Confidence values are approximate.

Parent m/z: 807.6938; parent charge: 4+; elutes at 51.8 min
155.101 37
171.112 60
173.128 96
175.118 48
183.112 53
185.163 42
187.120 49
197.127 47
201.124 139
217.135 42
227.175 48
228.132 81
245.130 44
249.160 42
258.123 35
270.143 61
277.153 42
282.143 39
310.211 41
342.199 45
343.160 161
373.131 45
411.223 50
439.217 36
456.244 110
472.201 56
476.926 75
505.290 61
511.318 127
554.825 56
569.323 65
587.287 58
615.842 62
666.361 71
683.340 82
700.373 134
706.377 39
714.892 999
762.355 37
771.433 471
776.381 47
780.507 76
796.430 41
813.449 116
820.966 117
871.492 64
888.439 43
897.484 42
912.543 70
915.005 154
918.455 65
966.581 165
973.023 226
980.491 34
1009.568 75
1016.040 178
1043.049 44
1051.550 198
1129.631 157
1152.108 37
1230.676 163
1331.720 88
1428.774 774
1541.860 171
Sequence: LNDLLMLLTVASDSTVLPTTYGELRPPLGK
Posterior probability: 99%
Mass error: -1.9 ppm
Explained intensity: 81%
Backbone bonds with an ion: 19 of 29
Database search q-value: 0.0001
Marked peaks:
155.101 37 n/a
171.112 60 int. VA
173.128 96 int. TV-CO
175.118 48 n/a
183.112 53 int. TV-H2O
185.163 42 n/a
187.120 49 n/a
197.127 47 n/a
201.124 139 int. TV
217.135 42 int. LM-CO
227.175 48 int. LL
228.132 81 b2+
245.130 44 int. LM
249.160 42 n/a
258.123 35 n/a
270.143 61 n/a
277.153 42 n/a
282.143 39 n/a
310.211 41 int. VLP
342.199 45 int. DLL
343.160 161 b3+
373.131 45 n/a
411.223 50 n/a
439.217 36 b4-NH3+
456.244 110 b4+
472.201 56 n/a
476.926 75 y13+++
505.290 61 n/a
511.318 127 y5+
554.825 56 n/a
569.323 65 b5+
587.287 58 n/a
615.842 62 y11++
666.361 71 y12++
683.340 82 b6-NH3+
700.373 134 b6+
706.377 39 y13-NH3++
714.892 999 y13++
762.355 37 n/a
771.433 471 y14++
776.381 47 n/a
780.507 76 y7+
796.430 41 b7-NH3+
813.449 116 b7+
820.966 117 y15++
871.492 64 y16++
888.439 43 n/a
897.484 42 n/a
912.543 70 n/a
915.005 154 y17++
918.455 65 n/a
966.581 165 y9+
973.023 226 n/a
980.491 34 n/a
1009.568 75 b9-H2O+
1016.040 178 y19++
1043.049 44 y20-NH3++
1051.550 198 y20++
1129.631 157 y10+
1152.108 37 n/a
1230.676 163 y11+
1331.720 88 y12+
1428.774 774 y13+
1541.860 171 y14+

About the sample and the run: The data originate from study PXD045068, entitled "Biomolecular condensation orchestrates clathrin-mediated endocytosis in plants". The sample derives from Arabidopsis thaliana. PSB-D Arabidopsis cell suspension cultures expressing AtEH1-linker-TurboID; biotinylated proteins streptavidin-enriched and digested; LC-MS/MS on Q Exactive; Mascot search; enrichment scored against unrelated-bait TurboID datasets. Conditions of this sample: strain: PSB-D; material: cell suspension culture. Peptides were produced with trypsin as the protease. These spectra were measured on Q Exactive.